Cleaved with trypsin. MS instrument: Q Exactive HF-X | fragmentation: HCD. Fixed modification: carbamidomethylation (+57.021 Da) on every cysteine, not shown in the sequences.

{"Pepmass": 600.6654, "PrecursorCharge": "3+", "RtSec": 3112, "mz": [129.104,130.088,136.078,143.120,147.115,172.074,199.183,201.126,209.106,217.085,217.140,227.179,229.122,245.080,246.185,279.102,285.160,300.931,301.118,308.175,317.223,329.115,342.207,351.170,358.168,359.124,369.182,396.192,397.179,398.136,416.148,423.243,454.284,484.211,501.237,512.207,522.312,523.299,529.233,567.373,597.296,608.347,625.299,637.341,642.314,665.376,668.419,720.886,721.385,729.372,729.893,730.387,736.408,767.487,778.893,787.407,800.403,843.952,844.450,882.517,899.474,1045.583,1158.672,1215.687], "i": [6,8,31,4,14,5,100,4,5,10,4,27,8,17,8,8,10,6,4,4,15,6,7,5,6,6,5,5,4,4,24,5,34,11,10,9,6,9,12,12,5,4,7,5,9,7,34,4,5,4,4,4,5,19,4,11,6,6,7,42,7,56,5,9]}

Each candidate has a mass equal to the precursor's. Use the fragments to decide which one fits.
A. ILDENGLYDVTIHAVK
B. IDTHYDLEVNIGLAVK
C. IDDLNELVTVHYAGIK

Which one? A, ILDENGLYDVTIHAVK.

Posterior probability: 99%
Annotation: 199.183 (a2), 1045.583 (y9), 882.517 (y8), 454.284 (y4), 668.419 (y6), 136.078 (Imm-Y), 227.179 (b2), 416.148 (internal DENG), 767.487 (y7), 245.080 (internal DE), 317.223 (y3), 147.115 (y1), 567.373 (y5), 787.407 (y14^2), 285.160 (internal NGL), 217.085 (internal DE-CO), 1215.687 (y11), 642.314 (b6), 523.299 (y9^2), 279.102 (internal YD), 229.122 (internal LD), 130.088 (y1-NH3), 246.185 (y2), 665.376 (y12^2), 844.450 (y15^2+i), 342.207 (b3), 129.104 (y1-H2O), 843.952 (y15^2), 359.124 (internal DEN), 358.168 (internal LDE), 172.074 (internal NG), 423.243 (internal TIHA), 209.106 (internal HA), 1158.672 (y10), 721.385 (y13-NH3^2), 608.347 (y11^2), 301.118 (internal ENG), 201.126 (internal VT), 729.893 (y13^2), 778.893 (y14-NH3^2), 720.886 (y13-H2O^2), 308.175 (internal HAV)